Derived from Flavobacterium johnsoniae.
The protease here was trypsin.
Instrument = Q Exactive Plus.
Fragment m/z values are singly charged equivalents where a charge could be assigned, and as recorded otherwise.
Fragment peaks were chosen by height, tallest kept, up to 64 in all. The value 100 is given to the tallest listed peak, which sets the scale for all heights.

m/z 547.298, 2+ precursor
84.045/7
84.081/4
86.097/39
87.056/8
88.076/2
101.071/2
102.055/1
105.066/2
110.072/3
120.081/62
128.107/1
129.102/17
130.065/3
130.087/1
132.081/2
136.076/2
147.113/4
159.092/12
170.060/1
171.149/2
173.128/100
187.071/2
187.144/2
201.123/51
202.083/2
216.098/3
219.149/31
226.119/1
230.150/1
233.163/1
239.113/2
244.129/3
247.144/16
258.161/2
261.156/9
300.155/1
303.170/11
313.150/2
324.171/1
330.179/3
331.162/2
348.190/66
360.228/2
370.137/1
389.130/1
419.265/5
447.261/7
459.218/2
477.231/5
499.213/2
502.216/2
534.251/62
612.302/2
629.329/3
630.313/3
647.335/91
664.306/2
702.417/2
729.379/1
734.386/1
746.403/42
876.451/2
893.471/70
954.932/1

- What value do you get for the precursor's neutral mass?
  The neutral mass is 1092.581 Da, from (m/z − 1.00728) × 2.

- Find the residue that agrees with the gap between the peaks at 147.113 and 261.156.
  The match is asparagine (N): gap 114.043, residue mass 114.043.

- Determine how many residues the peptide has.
  Residue count: 10.

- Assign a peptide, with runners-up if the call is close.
  SLFVLGESNK, firm

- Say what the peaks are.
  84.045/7 immonium E-H2O
84.081/4 immonium K-NH3
86.097/39 immonium L/I
87.056/8 immonium N
88.076/2 ?
101.071/2 ?
102.055/1 immonium E
105.066/2 ?
110.072/3 ?
120.081/62 immonium F
128.107/1 ?
129.102/17 y1-H2O
130.065/3 ?
130.087/1 y1-NH3
132.081/2 ?
136.076/2 ?
147.113/4 y1
159.092/12 ?
170.060/1 ?
171.149/2 ?
173.128/100 a2
187.071/2 internal-GE
187.144/2 ?
201.123/51 b2
202.083/2 internal-SN
216.098/3 ?
219.149/31 internal-FV-CO
226.119/1 ?
230.150/1 ?
233.163/1 ?
239.113/2 ?
244.129/3 y2-NH3
247.144/16 internal-FV
258.161/2 ?
261.156/9 y2
300.155/1 internal-LGE
303.170/11 ?
313.150/2 ?
324.171/1 y6²⁺
330.179/3 b3-H2O
331.162/2 y3-NH3
348.190/66 b3
360.228/2 internal-LFV
370.137/1 ?
389.130/1 ?
419.265/5 a4
447.261/7 b4
459.218/2 y4-H2O
477.231/5 y4
499.213/2 ?
502.216/2 ?
534.251/62 y5
612.302/2 ?
629.329/3 y6-H2O
630.313/3 y6-NH3
647.335/91 y6
664.306/2 ?
702.417/2 ?
729.379/1 y7-NH3
734.386/1 ?
746.403/42 b7
876.451/2 y8-NH3
893.471/70 y8
954.932/1 ?